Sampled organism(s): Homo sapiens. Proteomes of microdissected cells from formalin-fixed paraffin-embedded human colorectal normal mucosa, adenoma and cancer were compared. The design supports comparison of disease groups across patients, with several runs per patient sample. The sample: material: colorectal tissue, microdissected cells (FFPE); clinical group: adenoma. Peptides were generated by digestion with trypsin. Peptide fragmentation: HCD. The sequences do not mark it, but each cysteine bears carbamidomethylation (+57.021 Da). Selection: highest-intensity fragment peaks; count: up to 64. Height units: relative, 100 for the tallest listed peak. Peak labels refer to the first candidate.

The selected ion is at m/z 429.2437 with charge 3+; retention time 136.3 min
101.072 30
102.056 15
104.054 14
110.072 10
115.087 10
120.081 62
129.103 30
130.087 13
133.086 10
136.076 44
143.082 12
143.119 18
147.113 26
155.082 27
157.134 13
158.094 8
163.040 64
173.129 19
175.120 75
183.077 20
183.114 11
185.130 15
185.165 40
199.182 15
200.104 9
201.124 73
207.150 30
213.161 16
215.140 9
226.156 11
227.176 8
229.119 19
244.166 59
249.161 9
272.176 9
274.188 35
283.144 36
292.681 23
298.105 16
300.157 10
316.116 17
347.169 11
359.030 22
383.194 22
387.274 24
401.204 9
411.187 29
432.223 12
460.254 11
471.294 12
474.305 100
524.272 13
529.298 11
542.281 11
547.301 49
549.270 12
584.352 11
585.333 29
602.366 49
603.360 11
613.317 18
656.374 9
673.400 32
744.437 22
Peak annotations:
| m/z | ion |
|---|---|
| 175.120 | y1 |
| 274.188 | y2 |
| 387.274 | y3 |
| 474.305 | y4 |
| 602.366 | y5 |
| 673.400 | y6 |
| 744.437 | y7 |
| 316.116 | b3 |
| 542.281 | b5 |
| 613.317 | b6 |
| 158.094 | y1-NH3 |
| 584.352 | y5-H2O |
| 585.333 | y5-NH3 |
| 292.681 | y5-H2O^2 |
| 656.374 | y6-NH3 |
| 183.077 | b2-H2O |
| 298.105 | b3-H2O |
| 411.187 | b4-H2O |
| 524.272 | b5-H2O |
| 102.056 | a1 |
| 300.157 | int ADL |
| 101.072 | imm(Q) |
Assignment: EADLLAAQSLVR
Assignment confidence: 99%
Modifications: none
Mass error: +4.3 ppm
Share of listed intensity explained: 39%
Cleavages seen: 8 of 11
Residues whose order the peaks leave open: E1-D3